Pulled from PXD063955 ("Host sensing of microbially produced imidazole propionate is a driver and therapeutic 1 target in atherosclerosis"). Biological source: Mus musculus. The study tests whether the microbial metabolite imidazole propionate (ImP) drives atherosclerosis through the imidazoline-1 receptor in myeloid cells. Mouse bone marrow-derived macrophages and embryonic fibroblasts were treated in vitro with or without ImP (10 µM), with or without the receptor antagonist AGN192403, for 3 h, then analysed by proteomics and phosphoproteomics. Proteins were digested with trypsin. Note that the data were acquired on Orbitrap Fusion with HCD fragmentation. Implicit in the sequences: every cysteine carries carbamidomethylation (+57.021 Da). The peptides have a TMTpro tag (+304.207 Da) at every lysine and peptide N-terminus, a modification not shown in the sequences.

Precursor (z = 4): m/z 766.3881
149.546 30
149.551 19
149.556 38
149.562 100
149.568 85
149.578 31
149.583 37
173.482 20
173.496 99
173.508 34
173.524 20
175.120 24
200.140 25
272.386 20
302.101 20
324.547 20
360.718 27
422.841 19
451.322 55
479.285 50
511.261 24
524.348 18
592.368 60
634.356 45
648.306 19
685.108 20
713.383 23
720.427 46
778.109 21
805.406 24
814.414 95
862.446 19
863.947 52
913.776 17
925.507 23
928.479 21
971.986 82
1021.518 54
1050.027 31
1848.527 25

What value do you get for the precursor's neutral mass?
That works out to 3061.523 Da: (m/z − 1.00728) × 4.

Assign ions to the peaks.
[(175.120, "y1+"), (634.356, "y6+"), (713.383, "y10++"), (814.414, "y12++"), (863.947, "y13++"), (928.479, "y14++"), (971.986, "y15++"), (1050.027, "y17++"), (479.285, "b2+"), (592.368, "b3+"), (720.427, "b4+"), (1021.518, "b7+"), (805.406, "y12-H2O++"), (302.101, "internal EDG")]

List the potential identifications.
SSIQEDGVSEVSDKDEDSLASTR
Conf.: 99%

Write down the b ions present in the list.
b2, b3, b4 and b7.

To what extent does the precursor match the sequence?
Against the calculated m/z of 766.3869, the error is +1.6 ppm.